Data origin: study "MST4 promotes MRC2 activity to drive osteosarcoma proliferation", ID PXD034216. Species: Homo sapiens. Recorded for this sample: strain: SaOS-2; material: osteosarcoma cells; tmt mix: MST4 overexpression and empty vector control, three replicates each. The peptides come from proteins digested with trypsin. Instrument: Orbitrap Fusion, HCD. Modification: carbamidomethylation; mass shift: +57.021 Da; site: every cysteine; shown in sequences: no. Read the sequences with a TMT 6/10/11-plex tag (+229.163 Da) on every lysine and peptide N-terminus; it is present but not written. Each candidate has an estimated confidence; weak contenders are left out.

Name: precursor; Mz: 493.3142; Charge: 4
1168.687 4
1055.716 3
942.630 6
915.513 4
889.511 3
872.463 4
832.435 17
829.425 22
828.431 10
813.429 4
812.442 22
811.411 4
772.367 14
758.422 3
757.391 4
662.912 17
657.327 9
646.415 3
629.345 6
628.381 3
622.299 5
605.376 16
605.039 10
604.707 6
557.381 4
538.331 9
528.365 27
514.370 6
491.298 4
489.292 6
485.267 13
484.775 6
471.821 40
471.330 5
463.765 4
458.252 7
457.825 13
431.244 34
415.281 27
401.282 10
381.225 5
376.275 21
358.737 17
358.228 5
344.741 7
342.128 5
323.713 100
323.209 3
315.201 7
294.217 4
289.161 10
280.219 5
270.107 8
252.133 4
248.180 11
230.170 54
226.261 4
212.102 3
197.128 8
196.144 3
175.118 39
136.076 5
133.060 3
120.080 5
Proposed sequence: KELLLPGN[Deamidated]NRK (very high, 99%)
Chemical formula: C80[13C]12H159N20[15N]3O23
Calculated mass: 1969.2293 Da
Precursor error: -0.8 ppm
From protein: Intercellular adhesion molecule 1 (ICAM1, P05362)
Species: Homo sapiens
Stretches of unproven order: P6-G7, N9-R10
Peak identities:
323.713  y3++
230.170  cleaved tag
471.821  b4++
415.281  b3++
528.365  b5++
376.275  y1
662.912  b8++
358.737  b2++
270.107  int PGN[Deamidated]
315.201  y3-NH3++
942.630  b4
381.225  y4++
915.513  y6
294.217  b1++
1055.716  b5
646.415  y3